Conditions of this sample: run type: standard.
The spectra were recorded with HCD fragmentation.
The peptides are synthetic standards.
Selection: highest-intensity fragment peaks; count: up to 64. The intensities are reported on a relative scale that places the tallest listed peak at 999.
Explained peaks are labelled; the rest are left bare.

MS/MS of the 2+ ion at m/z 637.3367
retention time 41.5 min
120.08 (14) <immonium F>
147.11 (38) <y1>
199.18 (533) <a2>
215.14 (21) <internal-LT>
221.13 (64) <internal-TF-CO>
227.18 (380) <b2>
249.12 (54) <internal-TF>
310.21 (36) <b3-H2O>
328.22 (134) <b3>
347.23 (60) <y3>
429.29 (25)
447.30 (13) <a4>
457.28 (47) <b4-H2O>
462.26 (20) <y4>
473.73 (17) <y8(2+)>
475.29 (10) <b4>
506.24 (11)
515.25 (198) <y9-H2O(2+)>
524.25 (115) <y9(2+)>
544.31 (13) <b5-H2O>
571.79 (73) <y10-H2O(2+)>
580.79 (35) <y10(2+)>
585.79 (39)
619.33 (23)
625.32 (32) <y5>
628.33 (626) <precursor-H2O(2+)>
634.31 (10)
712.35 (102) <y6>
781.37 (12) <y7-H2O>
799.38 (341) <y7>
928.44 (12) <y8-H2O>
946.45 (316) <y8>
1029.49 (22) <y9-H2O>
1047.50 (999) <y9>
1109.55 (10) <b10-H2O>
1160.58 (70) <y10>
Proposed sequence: LLTFSSYDSLK (0.99)
Formula: C59H92N12O19
Intensity explained: 98%
Neutral mass: 1272.659 Da
Order not shown by the fragments: S9-L10